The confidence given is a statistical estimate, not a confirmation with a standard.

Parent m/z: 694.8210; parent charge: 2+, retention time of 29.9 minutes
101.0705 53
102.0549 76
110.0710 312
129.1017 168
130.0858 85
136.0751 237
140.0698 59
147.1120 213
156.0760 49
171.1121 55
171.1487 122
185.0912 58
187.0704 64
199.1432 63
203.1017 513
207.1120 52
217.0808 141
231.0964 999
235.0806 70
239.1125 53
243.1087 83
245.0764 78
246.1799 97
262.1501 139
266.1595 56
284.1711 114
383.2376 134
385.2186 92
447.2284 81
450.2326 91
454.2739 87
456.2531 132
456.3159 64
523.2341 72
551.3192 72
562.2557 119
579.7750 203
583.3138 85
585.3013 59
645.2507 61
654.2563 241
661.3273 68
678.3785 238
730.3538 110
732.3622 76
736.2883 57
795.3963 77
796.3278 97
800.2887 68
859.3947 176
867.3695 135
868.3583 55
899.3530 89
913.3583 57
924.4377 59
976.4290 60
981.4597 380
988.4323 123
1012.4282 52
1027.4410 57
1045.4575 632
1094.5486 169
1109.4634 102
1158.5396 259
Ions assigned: 147.1120 (y1) | 246.1799 (y2) | 383.2376 (y3) | 454.2739 (y4) | 583.3138 (y5) | 730.3538 (y6) | 859.3947 (y7) | 988.4323 (y8) | 1045.4575 (y9) | 523.2341 (y9++) | 1158.5396 (y10) | 579.7750 (y10++) | 231.0964 (b2) | 129.1017 (y1-H2O) | 130.0858 (y1-NH3) | 795.3963 (y7-CH4SO) | 924.4377 (y8-CH4SO) | 981.4597 (y9-CH4SO) | 1027.4410 (y9-H2O) | 1094.5486 (y10-CH4SO) | 203.1017 (a2) | 171.1121 (internal IG) | 187.0704 (internal GE) | 102.0549 (imm. E) | 110.0710 (imm. H)
Peptide candidates: {"TEIGEEM(ox)EAHVK": "99%"}
Elemental formula: C57H93N15O23S; Mass error: -1.1 ppm; Explained intensity: 59%; Backbone bonds with an ion: 10 of 11; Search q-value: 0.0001; Source protein: Acyl-CoA thioester hydrolase-related protein (VC_A0941, Q9KL09); Measured neutral mass: 1387.627 Da

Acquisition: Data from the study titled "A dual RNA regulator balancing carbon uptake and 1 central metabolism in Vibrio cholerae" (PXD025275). Organism of origin: Vibrio cholerae O1 biovar El Tor str. N16961. Recorded for this sample: material: cell lysate immunoprecipitate; genotype: wild type with SPA-tagged vcdP over-expression plasmid; treatment: anti-FLAG pull-down; medium: LB; time: mid-log phase. Proteolysis was carried out with trypsin. Spectra were recorded on Q Exactive Plus using HCD fragmentation.